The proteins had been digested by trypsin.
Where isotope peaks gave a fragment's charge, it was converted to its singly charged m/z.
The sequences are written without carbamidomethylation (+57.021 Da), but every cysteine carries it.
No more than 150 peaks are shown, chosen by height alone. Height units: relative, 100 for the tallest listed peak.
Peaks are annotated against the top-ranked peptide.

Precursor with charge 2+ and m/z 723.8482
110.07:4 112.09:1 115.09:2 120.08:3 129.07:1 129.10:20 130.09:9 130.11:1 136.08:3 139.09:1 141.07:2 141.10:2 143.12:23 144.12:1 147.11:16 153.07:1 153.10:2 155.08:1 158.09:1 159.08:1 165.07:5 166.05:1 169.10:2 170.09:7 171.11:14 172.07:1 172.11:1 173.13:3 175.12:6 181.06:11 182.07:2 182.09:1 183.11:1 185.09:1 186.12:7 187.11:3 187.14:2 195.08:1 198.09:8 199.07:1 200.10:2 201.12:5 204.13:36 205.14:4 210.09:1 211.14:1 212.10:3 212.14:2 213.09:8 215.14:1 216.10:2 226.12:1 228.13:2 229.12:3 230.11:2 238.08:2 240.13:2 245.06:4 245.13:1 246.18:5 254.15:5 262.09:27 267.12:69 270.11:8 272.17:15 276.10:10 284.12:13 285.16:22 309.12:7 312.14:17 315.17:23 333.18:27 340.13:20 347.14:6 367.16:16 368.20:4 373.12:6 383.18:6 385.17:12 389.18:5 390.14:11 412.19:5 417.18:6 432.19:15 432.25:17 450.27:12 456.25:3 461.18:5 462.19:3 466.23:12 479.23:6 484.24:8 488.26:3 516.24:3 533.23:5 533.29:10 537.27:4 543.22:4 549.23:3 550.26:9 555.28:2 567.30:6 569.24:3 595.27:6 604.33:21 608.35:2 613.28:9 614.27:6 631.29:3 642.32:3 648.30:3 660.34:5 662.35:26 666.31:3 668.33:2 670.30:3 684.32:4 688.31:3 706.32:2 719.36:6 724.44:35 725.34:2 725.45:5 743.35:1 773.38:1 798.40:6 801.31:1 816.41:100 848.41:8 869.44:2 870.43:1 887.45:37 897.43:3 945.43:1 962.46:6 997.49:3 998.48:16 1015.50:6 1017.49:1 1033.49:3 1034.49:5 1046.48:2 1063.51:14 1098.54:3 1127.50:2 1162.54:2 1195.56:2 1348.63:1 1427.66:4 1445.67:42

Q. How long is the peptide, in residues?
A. Length: 14 residues.

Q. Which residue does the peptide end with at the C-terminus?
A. Lysine [K].

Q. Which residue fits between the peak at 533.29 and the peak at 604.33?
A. Measured gap 71.04 versus residue mass 71.04: a match to alanine (A).

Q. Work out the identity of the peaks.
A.
147.11: y1+
204.13: y2+
333.18: y3+
432.25: y4+
533.29: y5+
604.33: y6+
719.36: y7+
816.41: y8+
887.45: y9+
1015.50: y10+
1162.54: y11+
171.11: b2+
285.16: b3+
432.19: b4+
631.29: b6+
129.10: y1-H2O+
130.09: y1-NH3+
186.12: y2-H2O+
187.11: y2-NH3+
315.17: y3-H2O+
798.40: y8-H2O+
869.44: y9-H2O+
870.43: y9-NH3+
997.49: y10-H2O+
998.48: y10-NH3+
1098.54: y11-CH4SO+
153.10: b2-H2O+
543.22: b5-NH3+
613.28: b6-H2O+
143.12: a2+
141.10: internal AP-CO
169.10: internal AP
172.11: internal QA-CO
173.13: internal TV-CO
183.11: internal TV-H2O
185.09: internal PD-CO
200.10: internal QA
201.12: internal TV
213.09: internal PD
228.13: internal LN
229.12: internal VE
262.09: internal NM(+15.99)
276.10: internal M(+15.99)Q
284.12: internal APD
347.14: internal M(+15.99)QA
385.17: internal PDAT
390.14: internal NM(+15.99)Q
461.18: internal NM(+15.99)QA
130.11: y1-H2O+ isotope
144.12: a2+ isotope
205.14: y2+ isotope

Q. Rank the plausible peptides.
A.
1. GLNM(+15.99)QAPDATVEGK: 99%

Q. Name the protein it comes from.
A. SUMO-activating enzyme subunit (LOC118272617, A0A2H1V9X0, Spodoptera frugiperda), residues 466 to 479 (not unique: other genes encoding it, 1).